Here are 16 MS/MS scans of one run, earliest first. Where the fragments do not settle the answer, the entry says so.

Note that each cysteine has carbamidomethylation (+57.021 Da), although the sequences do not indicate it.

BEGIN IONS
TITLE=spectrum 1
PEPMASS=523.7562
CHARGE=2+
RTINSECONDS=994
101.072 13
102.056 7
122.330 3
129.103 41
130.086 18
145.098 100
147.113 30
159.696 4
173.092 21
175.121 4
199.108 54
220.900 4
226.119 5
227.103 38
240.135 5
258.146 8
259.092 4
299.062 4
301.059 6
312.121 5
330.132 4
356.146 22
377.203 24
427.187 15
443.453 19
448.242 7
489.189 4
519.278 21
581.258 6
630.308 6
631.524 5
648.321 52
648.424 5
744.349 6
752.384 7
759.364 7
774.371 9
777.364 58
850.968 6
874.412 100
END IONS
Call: TAPEEAATEK
ID confidence: 99%
Assigned peaks:
  145.098 a2+
  874.412 y8+
  777.364 y7+
  199.108 int. PE-CO
  648.321 y6+
  129.103 y1-H2O+
  227.103 int. PE
  147.113 y1+
  377.203 y3+
  356.146 int. PEE
  519.278 y5+
  173.092 b2+
  130.086 y1-NH3+
  427.187 int. APEE
  258.146 y2-H2O+
  448.242 y4+
  102.056 imm. E
  630.308 y6-H2O+
  581.258 b6-H2O+
  312.121 int. EEA-H2O
  330.132 int. EEA
  259.092 int. EE

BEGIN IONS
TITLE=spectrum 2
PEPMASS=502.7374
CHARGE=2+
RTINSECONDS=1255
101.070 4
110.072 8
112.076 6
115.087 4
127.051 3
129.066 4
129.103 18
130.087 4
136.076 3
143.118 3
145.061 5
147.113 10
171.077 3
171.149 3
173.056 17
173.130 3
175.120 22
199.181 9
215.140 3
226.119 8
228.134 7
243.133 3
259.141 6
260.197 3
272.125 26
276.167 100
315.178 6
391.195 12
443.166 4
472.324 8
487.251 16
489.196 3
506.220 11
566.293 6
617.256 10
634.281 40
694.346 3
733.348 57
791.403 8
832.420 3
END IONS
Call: DGVVQDDTR
ID confidence: 99%
Assigned peaks:
  276.167 y2+
  733.348 y6+
  634.281 y5+
  272.125 b3+
  175.120 y1+
  173.056 b2+
  391.195 y3+
  506.220 y4+
  617.256 y5-NH3+
  228.134 int. VQ
  259.141 y2-NH3+
  145.061 a2+
  101.070 imm. Q
  489.196 y4-NH3+
  832.420 y7+

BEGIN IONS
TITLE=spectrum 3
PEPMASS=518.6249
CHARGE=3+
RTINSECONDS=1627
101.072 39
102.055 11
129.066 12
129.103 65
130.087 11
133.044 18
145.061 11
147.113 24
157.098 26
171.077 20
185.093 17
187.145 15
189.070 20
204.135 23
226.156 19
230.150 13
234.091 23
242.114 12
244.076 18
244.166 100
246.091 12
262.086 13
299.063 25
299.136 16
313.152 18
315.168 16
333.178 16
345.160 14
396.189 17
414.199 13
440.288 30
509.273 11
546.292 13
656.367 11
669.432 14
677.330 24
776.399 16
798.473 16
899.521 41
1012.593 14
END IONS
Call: GAPSGATLTETKPVPK
ID confidence: 99%
Assigned peaks:
  244.166 y2+
  129.103 y1-H2O+
  899.521 y8+
  101.072 a2+
  440.288 y4+
  147.113 y1+
  226.156 y2-H2O+
  313.152 b4+
  798.473 y7+
  669.432 y6+
  414.199 int. PSGAT
  129.066 b2+
  242.114 int. PSG
  102.055 imm. E
  130.087 y1-NH3+
  656.367 y13-NH3++
Probable co-eluting peptide: CTVMNVEGK, 2+, precursor 519.24. Ions: y2+ 204.135, b2+ 262.086, y3+ 333.178, y5+ 546.292, y6+ 677.330, y7+ 776.399

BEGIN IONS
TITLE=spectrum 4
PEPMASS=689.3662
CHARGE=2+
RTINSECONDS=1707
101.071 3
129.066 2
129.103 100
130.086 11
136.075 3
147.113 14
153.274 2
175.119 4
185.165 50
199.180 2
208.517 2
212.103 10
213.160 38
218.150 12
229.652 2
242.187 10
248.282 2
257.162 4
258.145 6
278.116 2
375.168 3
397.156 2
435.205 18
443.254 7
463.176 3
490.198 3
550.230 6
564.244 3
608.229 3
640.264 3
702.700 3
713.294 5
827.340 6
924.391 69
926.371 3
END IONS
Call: VIIKPNYDGCAK
ID confidence: 99%
Assigned peaks:
  129.103 y1-H2O+
  924.391 y8+
  185.165 a2+
  213.160 b2+
  435.205 y4+
  147.113 y1+
  218.150 y2+
  130.086 y1-NH3+
  212.103 int. PN
  242.187 int. IK
  550.230 y5+
  827.340 y7+
  713.294 y6+
  490.198 int. PNYD
  375.168 int. PNY
  136.075 imm. Y
  278.116 int. NY

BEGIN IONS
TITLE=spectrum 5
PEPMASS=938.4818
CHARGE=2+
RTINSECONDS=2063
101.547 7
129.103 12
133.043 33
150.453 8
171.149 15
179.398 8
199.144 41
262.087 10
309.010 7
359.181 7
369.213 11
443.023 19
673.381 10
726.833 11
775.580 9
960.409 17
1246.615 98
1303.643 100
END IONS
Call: VVCTIGPASESEETLRK
ID confidence: 90%
Assigned peaks:
  1303.643 y12+
  1246.615 y11+
  199.144 b2+
  133.043 imm. C(cam)
  171.149 a2+
  129.103 y1-H2O+
  369.213 int. TIGP
  262.087 int. CT
  359.181 b3+

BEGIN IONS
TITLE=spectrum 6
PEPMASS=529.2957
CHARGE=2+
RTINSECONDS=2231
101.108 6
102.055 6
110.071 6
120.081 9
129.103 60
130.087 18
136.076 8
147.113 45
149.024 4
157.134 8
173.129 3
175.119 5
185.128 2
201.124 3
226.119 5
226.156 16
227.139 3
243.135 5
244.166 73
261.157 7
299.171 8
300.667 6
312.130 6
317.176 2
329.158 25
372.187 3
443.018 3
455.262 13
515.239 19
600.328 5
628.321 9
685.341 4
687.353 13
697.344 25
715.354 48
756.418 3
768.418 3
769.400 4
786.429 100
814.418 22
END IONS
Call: RGDWISVPK
ID confidence: 99%
Assigned peaks:
  786.429 a7+
  244.166 y2+
  129.103 y1-H2O+
  715.354 b6+
  147.113 y1+
  329.158 b3+
  697.344 b6-H2O+
  814.418 b7+
  515.239 b4+
  130.087 y1-NH3+
  226.156 y2-H2O+
  628.321 b5+
  312.130 b3-NH3+
  101.108 imm. K
  600.328 a5+
  201.124 int. IS
  173.129 int. IS-CO
  227.139 y2-NH3+

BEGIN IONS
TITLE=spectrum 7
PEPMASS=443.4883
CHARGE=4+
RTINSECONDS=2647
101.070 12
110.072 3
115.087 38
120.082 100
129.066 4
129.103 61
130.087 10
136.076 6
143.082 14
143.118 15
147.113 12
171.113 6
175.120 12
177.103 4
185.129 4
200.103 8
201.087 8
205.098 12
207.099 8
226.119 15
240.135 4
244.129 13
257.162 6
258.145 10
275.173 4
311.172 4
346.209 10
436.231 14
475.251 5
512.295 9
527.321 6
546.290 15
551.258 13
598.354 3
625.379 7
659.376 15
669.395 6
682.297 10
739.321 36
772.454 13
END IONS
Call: GASKGEGLGNQFLSHIR
ID confidence: 90%
Assigned peaks:
  120.082 imm. F
  772.454 y6+
  101.070 a2+
  175.120 y1+
  512.295 y4+
  625.379 y5+
  129.066 b2+
  110.072 imm. H
Probable co-eluting peptide: AAGLDKIIAEAQK, 3+, precursor 443.26. Ions: b2+ 143.082, y1+ 147.113, b3+ 200.103, y2+ 275.173, y3+ 346.209, y4+ 475.251, y5+ 546.290, y6+ 659.376, b7+ 669.395

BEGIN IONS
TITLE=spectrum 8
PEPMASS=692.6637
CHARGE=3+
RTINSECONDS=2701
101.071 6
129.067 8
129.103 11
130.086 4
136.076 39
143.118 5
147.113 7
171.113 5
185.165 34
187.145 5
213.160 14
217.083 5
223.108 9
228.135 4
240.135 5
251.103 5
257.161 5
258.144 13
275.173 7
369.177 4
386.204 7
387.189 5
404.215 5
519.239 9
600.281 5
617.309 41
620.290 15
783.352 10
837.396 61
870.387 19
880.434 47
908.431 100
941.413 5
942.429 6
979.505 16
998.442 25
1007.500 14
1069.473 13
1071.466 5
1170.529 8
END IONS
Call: RTIMDYGAVAGASYTDEQK
ID confidence: 99%
Assigned peaks:
  908.431 b8+
  837.396 b7+
  880.434 a8+
  617.309 b5+
  136.076 imm. Y
  998.442 y9+
  870.387 y7+
  979.505 a9+
  620.290 y5+
  1007.500 b9+
  258.144 y2-NH3+
  1069.473 y10+
  129.103 y1-H2O+
  783.352 y6+
  223.108 int. SY-CO
  519.239 y4+
  129.067 int. GA
  147.113 y1+
  275.173 y2+
  386.204 y3-H2O+
  101.071 imm. Q
  143.118 int. AV-CO
  600.281 b5-NH3+
  404.215 y3+
  257.161 y2-H2O+
  251.103 int. SY
  217.083 int. TD
  171.113 int. AV
  941.413 y8+
  387.189 y3-NH3+
  228.135 int. GAV
  130.086 y1-NH3+

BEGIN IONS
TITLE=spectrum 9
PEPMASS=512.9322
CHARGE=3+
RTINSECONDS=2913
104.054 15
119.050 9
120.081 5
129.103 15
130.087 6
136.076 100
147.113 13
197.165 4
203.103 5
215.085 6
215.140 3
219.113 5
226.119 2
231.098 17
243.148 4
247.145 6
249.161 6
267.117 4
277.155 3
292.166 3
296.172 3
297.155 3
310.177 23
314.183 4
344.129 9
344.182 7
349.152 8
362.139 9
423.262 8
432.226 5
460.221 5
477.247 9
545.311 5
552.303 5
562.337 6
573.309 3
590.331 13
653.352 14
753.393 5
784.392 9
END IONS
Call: KNAYLYMTEIYK
ID confidence: 99%
Assigned peaks:
  136.076 imm. Y
  310.177 y2+
  231.098 int. TE
  129.103 y1-H2O+
  104.054 imm. M
  653.352 y5+
  590.331 b5+
  147.113 y1+
  477.247 b4+
  784.392 y6+
  362.139 int. MTE
  344.129 int. MTE-H2O
  349.152 int. NAY
  423.262 y3+
  344.182 int. TEI
  130.087 y1-NH3+
  562.337 a5+
  249.161 int. YL-CO
  460.221 b4-NH3+
  203.103 int. TE-CO
  753.393 b6+
  552.303 y4+
  243.148 b2+
  314.183 b3+
  573.309 b5-NH3+
  296.172 b3-H2O+
  292.166 y2-H2O+
  277.155 int. YL
  297.155 b3-NH3+
  226.119 b2-NH3+

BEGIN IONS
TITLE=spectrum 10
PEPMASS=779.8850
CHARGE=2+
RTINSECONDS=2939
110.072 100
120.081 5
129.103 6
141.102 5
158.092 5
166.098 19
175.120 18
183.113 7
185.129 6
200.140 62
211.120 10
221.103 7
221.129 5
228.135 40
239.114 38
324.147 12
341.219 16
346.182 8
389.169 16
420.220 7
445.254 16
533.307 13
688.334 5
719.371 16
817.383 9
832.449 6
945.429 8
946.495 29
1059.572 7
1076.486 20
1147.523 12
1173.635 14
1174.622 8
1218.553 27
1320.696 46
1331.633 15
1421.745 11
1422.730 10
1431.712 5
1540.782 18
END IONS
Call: NILAAMQEQDVGNR
ID confidence: 99%
Assigned peaks:
  200.140 a2+
  228.135 b2+
  1218.553 y11+
  1076.486 y9+
  175.120 y1+
  341.219 b3+
  445.254 y4+
  1331.633 y12+
  1147.523 y10+
  817.383 y7+
  346.182 y3+
  945.429 y8+
  158.092 y1-NH3+
  688.334 y6+
Probable co-eluting peptide: HTFNINLGEIGTSR, 2+, precursor 779.91. Ions: b2+ 239.114, y4+ 420.220, y5+ 533.307, y7+ 719.371, y8+ 832.449, y9+ 946.495, y12+ 1320.696, y13+ 1421.745

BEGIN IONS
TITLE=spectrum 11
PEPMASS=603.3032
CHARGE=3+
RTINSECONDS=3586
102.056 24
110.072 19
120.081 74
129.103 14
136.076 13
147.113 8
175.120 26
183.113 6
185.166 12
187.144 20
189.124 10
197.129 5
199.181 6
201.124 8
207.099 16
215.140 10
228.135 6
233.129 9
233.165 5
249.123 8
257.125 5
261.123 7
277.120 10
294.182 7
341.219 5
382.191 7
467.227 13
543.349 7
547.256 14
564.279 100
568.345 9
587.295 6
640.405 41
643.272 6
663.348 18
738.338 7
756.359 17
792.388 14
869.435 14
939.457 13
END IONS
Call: MLHCTLLFEVPYER
ID confidence: 99%
Assigned peaks:
  564.279 y4+
  120.081 imm. F
  175.120 y1+
  102.056 imm. E
  187.144 int. TL-CO
  110.072 imm. H
  663.348 y5+
  756.359 b6+
  869.435 b7+
  792.388 y6+
  547.256 y4-NH3+
  939.457 y7+
  467.227 y3+
  136.076 imm. Y
  277.120 int. FE
  215.140 int. TL
  233.129 int. PY-CO
  249.123 int. FE-CO
  261.123 int. PY
  382.191 b3+
  738.338 b6-H2O+
  643.272 b5+
  197.129 int. VP
Probable co-eluting peptide: LVQGAVLVEEMPPVTVK, 3+, precursor 603.68. Ions: y1+ 147.113, b3+ 341.219, y5+ 543.349, b6+ 568.345, y6+ 640.405

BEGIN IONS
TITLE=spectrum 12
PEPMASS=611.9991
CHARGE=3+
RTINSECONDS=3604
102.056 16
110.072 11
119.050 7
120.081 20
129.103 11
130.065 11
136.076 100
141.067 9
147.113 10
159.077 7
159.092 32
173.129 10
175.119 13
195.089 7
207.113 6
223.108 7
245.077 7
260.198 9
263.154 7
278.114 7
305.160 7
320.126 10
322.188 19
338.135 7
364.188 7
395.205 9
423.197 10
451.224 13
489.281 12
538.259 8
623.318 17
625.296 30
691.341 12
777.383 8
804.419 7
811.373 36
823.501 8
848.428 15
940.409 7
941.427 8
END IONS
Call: SIGHIDPGAYSSYLIIK
ID confidence: 90%
Assigned peaks:
  136.076 imm. Y
  623.318 b6+
  848.428 b9+
  129.103 y1-H2O+
  110.072 imm. H
  173.129 a2+
  147.113 y1+
  423.197 int. GHID
  320.126 int. YSS-H2O
  395.205 b4+
  260.198 y2+
  823.501 y7+
  338.135 int. YSS
  364.188 int. SYL

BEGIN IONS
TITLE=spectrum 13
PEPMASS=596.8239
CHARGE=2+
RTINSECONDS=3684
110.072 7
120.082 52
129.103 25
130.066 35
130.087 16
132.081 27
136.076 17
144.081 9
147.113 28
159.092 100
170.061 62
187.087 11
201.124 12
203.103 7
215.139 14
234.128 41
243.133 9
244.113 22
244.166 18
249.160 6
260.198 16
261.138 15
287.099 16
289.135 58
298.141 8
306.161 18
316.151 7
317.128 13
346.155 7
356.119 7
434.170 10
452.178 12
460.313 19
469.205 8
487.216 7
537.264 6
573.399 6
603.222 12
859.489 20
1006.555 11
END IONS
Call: WFGNDISIIK
ID confidence: 99%
Assigned peaks:
  159.092 imm. W
  120.082 imm. F
  147.113 y1+
  129.103 y1-H2O+
  859.489 y8+
  460.313 y4+
  306.161 a2+
  130.087 y1-NH3+
  287.099 int. GND
  260.198 y2+
  603.222 b5-NH3+
  1006.555 y9+
  434.170 int. FGND
  298.141 int. DIS-H2O
  316.151 int. DIS
  573.399 y5+

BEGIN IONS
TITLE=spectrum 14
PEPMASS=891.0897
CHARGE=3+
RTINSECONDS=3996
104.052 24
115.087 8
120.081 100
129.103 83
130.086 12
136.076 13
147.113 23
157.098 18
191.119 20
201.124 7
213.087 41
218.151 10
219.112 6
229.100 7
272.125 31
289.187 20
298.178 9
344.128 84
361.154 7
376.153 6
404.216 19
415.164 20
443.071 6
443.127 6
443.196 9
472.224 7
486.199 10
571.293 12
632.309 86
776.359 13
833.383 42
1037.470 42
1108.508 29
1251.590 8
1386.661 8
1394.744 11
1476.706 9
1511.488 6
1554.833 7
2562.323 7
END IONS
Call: GVDLMNSFKPDM[+15.9949]VIAFGGGSPMDAAK
ID confidence: 50%
Other possibilities: GVDLM[+15.9949]NSFKPDMVIAFGGGSPMDAAK (40%)
Positional isomers that this scan does not fully resolve.
Assigned peaks (first sequence):
  120.081 imm. F
  632.309 y6+
  344.128 int. PMD
  129.103 a2+
  1037.470 y11+
  833.383 y9+
  213.087 int. PD
  272.125 b3+
  1108.508 y12+
  104.052 imm. M
  147.113 y1+
  191.119 int. AF-CO
  415.164 int. PMDA
  289.187 y3+
  404.216 y4+
  157.098 b2+
  776.359 y8+
  130.086 y1-NH3+
  486.199 int. PMDAA
  218.151 y2+
  201.124 y2-NH3+
  229.100 int. PM
  219.112 int. AF

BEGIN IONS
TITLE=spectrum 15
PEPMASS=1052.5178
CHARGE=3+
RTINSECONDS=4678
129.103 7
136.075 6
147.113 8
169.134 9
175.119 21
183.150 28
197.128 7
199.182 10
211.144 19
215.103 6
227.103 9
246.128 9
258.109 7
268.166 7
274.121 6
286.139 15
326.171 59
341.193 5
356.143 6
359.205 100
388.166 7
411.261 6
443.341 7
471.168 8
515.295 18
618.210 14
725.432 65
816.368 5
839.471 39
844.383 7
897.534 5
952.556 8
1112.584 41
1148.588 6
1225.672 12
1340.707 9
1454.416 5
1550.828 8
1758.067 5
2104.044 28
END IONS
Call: ILPEEDM[+15.9949]PYLDDGTPLDICLNPLGVPSR
ID confidence: 90%
Assigned peaks:
  359.205 y3+
  725.432 y7+
  326.171 int. PLD
  1112.584 y10+
  839.471 y8+
  183.150 int. LP-CO
  175.119 y1+
  211.144 int. LP
  515.295 y5+
  618.210 int. PEEDM[+15.9949]
  1225.672 y11+
  199.182 a2+
  227.103 int. PE
  246.128 int. IC-CO
  169.134 int. VP-CO
  1340.707 y12+
  1550.828 y14+
  952.556 y9+
  844.383 b7+
  388.166 int. CLN
  197.128 int. VP
  268.166 int. PLG
  136.075 imm. Y
  356.143 int. PEE
  274.121 int. IC
  341.193 y3-H2O+

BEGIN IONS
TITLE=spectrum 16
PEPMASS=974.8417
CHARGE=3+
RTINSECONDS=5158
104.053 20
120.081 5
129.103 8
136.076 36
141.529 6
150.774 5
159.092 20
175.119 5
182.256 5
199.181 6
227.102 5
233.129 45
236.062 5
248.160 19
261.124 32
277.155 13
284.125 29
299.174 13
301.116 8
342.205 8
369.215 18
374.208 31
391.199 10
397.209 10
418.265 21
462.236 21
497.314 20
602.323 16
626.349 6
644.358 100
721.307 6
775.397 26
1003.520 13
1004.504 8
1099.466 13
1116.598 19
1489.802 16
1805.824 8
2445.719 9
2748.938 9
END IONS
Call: YINAIAGVNGELSMPYLLDIMPEGITK
ID confidence: 90%
Assigned peaks:
  644.358 y6+
  233.129 int. PY-CO
  136.076 imm. Y
  261.124 int. PY
  374.208 int. PYL
  284.125 int. PEG
  775.397 y7+
  462.236 b4+
  418.265 y4+
  104.053 imm. M
  1116.598 y10+
  248.160 y2+
  1489.802 y13+
  602.323 int. PYLLD
  299.174 int. INA
  1003.520 y9+
  277.155 b2+
  391.199 b3+
  397.209 int. PEGI
  301.116 int. NGE
  342.205 int. LLD
  129.103 y1-H2O+
  626.349 y6-H2O+
  227.102 int. PE

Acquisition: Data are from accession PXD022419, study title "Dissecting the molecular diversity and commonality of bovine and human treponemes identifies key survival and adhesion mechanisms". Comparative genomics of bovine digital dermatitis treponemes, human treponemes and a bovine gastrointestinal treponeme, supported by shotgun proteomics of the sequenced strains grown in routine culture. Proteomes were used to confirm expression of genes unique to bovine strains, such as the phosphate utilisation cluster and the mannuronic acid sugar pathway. The sample: material: cell pellet. Digestion enzyme: trypsin. Data acquired on Q Exactive.